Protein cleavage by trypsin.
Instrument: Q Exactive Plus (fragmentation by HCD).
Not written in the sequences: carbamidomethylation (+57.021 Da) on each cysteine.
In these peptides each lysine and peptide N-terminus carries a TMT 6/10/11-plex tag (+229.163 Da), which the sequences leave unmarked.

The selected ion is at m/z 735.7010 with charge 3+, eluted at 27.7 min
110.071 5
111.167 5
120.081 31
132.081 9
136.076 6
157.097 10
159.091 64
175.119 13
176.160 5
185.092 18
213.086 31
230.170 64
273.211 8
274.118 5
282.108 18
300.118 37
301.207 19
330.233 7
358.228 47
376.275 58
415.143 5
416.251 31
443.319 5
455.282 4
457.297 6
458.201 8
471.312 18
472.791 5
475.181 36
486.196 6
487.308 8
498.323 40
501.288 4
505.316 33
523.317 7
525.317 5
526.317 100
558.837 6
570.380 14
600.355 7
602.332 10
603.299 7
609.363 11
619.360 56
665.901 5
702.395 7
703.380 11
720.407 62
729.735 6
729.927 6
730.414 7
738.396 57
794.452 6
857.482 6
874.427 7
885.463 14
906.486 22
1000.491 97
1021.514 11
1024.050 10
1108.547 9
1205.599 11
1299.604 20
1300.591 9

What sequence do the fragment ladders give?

From precursor m/z 735.7010 and charge 3+, the neutral mass comes to 2204.081 Da.

y ions in order from the C-terminus, measured from water plus a proton (19.018):
y1 376.275: +357.257 = K(+229.16)
y2 505.316: +129.041 = E
y3 619.360: +114.044 = N
y4 720.407: +101.047 = T
y5 906.486: +186.079 = W
y6 1021.514: +115.028 = D
y7 1108.547: +87.033 = S
y8 1205.599: +97.052 = P
How far from the last y ion to MH+? 999.49 = an unread stretch

b series read N-terminus first; origin at a proton (1.007):
b1 301.207: +300.200 = A with the terminal +229.16
b2 358.228: +57.021 = G
b3 455.282: +97.054 = P
b4 526.317: +71.035 = A
b6 738.396: +212.079 = maybe D + P; order not shown
b7 885.463: +147.067 = F
b8 1000.491: +115.028 = D
b ion 1299.604: +299.113 = an unread stretch

Putting the steps together: AGPA{212.079}FDPSDWTNEK. This is not a full sequence.

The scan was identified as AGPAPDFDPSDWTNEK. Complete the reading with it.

212.079: PD, 212.080 by calculation
Total: 2204.079 Da calculated, 2204.081 Da from the precursor.

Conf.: 99%
Peaks accounted for: F immonium = 120.081; internal-PS-CO = 157.097; W immonium = 159.091; internal-PS = 185.092; internal-PD = 213.086; cleaved tag = 230.170; a1 = 273.211; internal-DPS-H2O = 282.108; internal-DPS = 300.118; b1 = 301.207; a2 = 330.233; b2 = 358.228; y1 = 376.275; internal-DPSD = 415.143; b3 = 455.282; internal-PDFD = 475.181; internal-PSDW = 486.196; y2-H2O = 487.308; a4 = 498.323; y2 = 505.316; b4 = 526.317; y3-NH3 = 602.332; y8^2+ = 603.299; y3 = 619.360; y4-H2O = 702.395; y4-NH3 = 703.380; y4 = 720.407; b6 = 738.396; b7 = 885.463; y5 = 906.486; b8 = 1000.491; y6 = 1021.514; y7 = 1108.547; y8 = 1205.599; b11 = 1299.604